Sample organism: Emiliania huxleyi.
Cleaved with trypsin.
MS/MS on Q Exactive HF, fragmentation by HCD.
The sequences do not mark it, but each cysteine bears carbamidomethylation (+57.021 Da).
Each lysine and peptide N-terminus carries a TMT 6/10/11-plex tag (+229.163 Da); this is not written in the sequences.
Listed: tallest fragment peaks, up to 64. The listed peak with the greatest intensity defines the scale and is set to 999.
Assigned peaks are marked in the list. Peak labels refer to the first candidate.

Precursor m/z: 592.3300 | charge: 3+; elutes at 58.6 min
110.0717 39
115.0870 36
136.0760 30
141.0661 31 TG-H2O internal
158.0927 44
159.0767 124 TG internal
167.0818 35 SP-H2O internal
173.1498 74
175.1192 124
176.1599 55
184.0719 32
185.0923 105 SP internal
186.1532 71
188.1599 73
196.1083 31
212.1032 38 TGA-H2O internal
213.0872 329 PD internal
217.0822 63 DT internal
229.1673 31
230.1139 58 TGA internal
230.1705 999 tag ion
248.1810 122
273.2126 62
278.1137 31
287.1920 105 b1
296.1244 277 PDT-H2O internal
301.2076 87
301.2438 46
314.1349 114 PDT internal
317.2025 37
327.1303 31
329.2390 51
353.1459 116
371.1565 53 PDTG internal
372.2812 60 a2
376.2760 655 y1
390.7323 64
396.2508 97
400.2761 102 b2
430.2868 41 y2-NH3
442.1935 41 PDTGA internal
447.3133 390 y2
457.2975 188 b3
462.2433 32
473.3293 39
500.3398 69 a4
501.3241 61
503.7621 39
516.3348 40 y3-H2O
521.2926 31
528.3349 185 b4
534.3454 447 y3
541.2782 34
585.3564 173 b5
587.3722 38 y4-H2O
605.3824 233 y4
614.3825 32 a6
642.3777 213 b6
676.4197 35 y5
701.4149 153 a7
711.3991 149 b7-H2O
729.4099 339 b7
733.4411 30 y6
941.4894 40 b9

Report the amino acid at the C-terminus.
Lysine, K.

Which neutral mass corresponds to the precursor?
The neutral mass is 1773.968 Da, from (m/z − 1.00728) × 3.

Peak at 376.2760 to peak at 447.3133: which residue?
Subtraction gives 71.0373, which matches the residue mass of alanine (A) (71.0371).

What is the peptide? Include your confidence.
  GLGAGGSPDTGAASAK (very high)

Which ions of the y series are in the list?
y1, y2, y3, y4, y5 and y6.

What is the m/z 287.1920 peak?
The signal at m/z 287.1920 corresponds to b1, namely the first residue (G), charge 1+.

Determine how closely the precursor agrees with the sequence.
With a calculated m/z of 592.3282, the error comes to +3.1 ppm.

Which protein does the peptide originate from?
Cell division protein FtsZ (EHUX00137_LOCUS16087, A0A7S3S8D5), residues 113 to 128 (other genes whose proteins hold it: 1).